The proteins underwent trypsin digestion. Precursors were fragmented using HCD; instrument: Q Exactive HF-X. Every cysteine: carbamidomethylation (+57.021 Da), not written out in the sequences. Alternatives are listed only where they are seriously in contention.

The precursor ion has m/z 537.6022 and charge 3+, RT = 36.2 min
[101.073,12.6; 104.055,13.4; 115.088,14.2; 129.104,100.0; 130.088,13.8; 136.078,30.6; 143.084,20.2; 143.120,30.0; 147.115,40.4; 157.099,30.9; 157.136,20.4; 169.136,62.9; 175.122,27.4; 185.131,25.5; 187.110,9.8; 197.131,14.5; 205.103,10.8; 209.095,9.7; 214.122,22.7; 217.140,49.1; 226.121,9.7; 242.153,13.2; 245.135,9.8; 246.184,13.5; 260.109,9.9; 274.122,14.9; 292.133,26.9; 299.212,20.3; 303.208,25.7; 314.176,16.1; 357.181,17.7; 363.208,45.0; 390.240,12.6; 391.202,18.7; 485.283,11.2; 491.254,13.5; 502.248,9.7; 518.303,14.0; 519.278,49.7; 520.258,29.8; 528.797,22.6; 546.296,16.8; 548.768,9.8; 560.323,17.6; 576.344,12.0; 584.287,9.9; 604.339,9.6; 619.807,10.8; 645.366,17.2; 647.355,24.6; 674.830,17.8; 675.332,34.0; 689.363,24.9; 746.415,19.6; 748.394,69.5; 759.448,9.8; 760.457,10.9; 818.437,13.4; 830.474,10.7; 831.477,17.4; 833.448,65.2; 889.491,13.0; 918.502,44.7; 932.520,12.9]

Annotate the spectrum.
y1 = 147.12 | y5 = 604.34 | y7 = 818.44 | y8^2 = 491.25 | y9^2 = 548.77 | y10^2 = 584.29 | y11^2 = 619.81 | b2 = 245.14 | y1-18 = 129.10 | y1-17 = 130.09 | y12-18^2 = 674.83 | a2 = 217.14 | immonium Q = 101.07 | immonium M = 104.06 | immonium Y = 136.08

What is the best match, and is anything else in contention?
LMQAADYDVEKAEK
Chance of being right: 0.99
Could also be: none

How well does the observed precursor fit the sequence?
That is an error of +11.8 ppm, since the calculated m/z is 537.5959.

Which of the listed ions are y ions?
y1, y5, y7, y8, y9, y10 and y11.

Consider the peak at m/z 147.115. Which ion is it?
m/z 147.115 represents y1, namely the last residue (K), charge 1+.